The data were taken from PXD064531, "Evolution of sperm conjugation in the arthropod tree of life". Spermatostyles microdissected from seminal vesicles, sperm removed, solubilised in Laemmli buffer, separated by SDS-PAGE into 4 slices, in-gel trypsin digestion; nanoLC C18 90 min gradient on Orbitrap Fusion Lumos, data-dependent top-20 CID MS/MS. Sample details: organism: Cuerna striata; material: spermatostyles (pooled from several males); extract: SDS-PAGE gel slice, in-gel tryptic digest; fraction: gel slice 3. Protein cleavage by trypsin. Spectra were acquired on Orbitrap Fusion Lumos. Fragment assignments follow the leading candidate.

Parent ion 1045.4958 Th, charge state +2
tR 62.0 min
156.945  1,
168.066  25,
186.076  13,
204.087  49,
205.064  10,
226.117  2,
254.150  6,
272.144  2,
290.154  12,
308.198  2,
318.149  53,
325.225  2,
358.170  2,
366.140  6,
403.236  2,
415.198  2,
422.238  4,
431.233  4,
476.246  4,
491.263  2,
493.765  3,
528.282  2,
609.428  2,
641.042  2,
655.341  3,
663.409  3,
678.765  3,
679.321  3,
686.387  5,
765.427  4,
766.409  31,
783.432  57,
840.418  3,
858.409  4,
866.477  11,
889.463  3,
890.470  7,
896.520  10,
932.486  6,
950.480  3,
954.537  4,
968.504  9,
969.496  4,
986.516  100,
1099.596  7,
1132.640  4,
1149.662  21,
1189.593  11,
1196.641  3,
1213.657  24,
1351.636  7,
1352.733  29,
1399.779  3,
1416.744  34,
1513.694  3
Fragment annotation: y4 = 476.25, y6 +PL = 686.39, y7 +P = 783.43, y8 +L = 896.52, b2 +M(+15.99)G = 205.06, b3 +I = 318.15, b4 +L = 431.23, b5 +P = 528.28, y7-H2O = 765.43, y7-NH3 = 766.41, b3-CH4SO = 254.15, a3 = 290.15, a4 = 403.24, HexNAc-2H2O = 168.07, HexNAc-H2O = 186.08, HexNAc = 204.09, HexHexNAc = 366.14, Y0 = 1213.66, Y1 = 1416.74, LPP internal = 308.20, PPLN internal = 422.24
Call: M(+15.99)GILPPLNNTK, glycosylated (about 876 Da of glycan, composition uncertain)
Confidence: good
Precursor neutral mass: 2088.977 Da